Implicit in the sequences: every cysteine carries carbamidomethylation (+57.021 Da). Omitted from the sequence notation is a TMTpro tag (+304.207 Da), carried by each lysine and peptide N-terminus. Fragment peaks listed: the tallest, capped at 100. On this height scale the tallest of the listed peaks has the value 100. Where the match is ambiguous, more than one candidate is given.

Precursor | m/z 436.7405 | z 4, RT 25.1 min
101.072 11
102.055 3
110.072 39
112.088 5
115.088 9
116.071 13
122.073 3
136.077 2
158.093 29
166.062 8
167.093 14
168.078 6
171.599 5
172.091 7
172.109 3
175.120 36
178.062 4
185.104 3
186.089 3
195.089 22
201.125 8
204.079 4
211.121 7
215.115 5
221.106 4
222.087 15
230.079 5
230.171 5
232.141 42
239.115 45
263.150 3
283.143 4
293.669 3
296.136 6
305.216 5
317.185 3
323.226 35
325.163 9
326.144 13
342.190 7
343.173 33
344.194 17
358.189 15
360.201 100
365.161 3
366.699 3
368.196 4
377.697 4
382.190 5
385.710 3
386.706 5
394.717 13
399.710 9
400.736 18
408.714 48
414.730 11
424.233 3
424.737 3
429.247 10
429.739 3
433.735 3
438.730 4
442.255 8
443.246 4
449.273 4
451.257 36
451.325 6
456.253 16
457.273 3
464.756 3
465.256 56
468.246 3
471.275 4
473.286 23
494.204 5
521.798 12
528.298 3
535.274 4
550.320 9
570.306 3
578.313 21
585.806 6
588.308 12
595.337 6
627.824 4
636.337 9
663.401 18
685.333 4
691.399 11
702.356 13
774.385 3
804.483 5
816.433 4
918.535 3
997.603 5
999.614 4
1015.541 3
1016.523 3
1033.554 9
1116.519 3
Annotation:
101.072 → imm. Q
102.055 → imm. E
110.072 → imm. H
112.088 → imm. R-NH3
158.093 → y1-NH3
167.093 → HG-CO internal
172.091 → y3-NH3++
175.120 → y1
186.089 → QG internal
195.089 → HG internal
215.115 → y2-NH3
230.079 → ND internal
232.141 → y2
305.216 → tag ion
342.190 → y3-H2O
343.173 → y3-NH3
344.194 → b4++
360.201 → y3
399.710 → b5-H2O++
408.714 → b5++
456.253 → y4-NH3
465.256 → b6++
473.286 → y4
521.798 → b7++
570.306 → y5-H2O
588.308 → y5
627.824 → b9-NH3++
636.337 → b9++
685.333 → y6-NH3
702.356 → y6
Leading candidate: THGSEIINDLQGR
How sure: 0.99
Mods: only the fixed ones | Theoretical neutral mass: 1742.9236 Da | Error: +5.3 ppm | Intensity explained: 53% | Protein: Rho-associated protein kinase 2 (Rock2, P70336) | Position in protein: 635-647 | Species: Mus musculus | Precursor neutral mass: 1742.933 Da | Order not shown by the fragments: T1-S4

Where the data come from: Organism: Mus musculus. Enzymatic digestion was performed using trypsin. Spectra were acquired on Orbitrap Fusion Lumos.